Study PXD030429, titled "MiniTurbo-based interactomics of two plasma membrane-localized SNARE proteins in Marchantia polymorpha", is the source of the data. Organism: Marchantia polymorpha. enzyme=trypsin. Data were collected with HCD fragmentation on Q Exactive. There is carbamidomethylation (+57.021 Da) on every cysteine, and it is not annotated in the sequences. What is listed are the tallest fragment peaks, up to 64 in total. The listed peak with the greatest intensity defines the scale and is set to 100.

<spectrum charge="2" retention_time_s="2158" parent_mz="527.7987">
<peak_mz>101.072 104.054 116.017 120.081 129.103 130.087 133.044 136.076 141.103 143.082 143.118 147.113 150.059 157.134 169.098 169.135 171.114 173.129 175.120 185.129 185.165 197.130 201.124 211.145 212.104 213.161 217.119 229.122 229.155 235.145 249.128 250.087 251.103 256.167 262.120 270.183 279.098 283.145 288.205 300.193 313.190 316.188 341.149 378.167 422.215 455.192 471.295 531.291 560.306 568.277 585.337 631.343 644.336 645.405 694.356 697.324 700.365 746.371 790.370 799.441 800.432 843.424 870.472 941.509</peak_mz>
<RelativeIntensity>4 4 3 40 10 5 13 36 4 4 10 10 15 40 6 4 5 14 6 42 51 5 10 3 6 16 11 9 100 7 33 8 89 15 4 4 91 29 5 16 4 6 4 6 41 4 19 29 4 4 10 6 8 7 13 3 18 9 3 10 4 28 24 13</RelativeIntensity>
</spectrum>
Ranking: {"IAAVDNPNIK": "99%"}
Chemical formula: C46H79N13O15; Theoretical neutral mass: 1053.5819 Da; Cleavages seen: 7 of 9; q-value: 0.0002; Species: Marchantia polymorpha; Stretches of unproven order: P7-I9
Explained peaks: 129.103 y1-H2O | 130.087 y1-NH3 | 147.113 y1 | 157.134 a2 | 185.129 b2 | 256.167 b3 | 471.295 y4 | 585.337 y5 | 700.365 y6 | 799.441 y7 | 870.472 y8 | 941.509 y9